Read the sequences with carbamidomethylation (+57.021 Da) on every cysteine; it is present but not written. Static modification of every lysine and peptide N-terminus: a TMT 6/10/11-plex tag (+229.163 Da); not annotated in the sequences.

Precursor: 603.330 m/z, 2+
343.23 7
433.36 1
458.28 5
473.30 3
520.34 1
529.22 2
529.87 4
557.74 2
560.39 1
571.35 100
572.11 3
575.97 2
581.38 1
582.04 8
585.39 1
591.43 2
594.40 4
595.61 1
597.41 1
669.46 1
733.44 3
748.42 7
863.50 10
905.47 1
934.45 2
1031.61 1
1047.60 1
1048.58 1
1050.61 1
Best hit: GLM(+15.99)GEANIR (prob. 85%)
Calculated mass: 1204.6437 Da
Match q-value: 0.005
Protein: General transcription factor 3C polypeptide 3 (GTF3C3, Q9Y5Q9)
Position in protein: 151-159
Species: Homo sapiens
Residues the ladder does not order: G1-E5, A6-R9
Fragment annotation: 473.30 y(4), 594.40 parent-H2O++, 733.44 b(5)

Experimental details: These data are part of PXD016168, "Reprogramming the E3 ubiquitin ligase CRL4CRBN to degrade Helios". The sample comes from Homo sapiens. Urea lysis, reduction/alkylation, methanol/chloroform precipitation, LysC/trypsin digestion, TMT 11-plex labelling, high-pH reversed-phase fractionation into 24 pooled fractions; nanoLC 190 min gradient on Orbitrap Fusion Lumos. Conditions of this sample: run type: fraction series; strain: Jurkat; material: cells; health: T-cell acute lymphoblastic leukemia cell line; time: 4 hours; tmt channels: vehicle (DMSO) x3, ALV1 1 µM, ALV2 1 µM; fraction: 22. Protease used: trypsin. Spectra were acquired by CID fragmentation; the instrument was Orbitrap Fusion Lumos. MS2 resolution: low (0.5 m/z tolerance).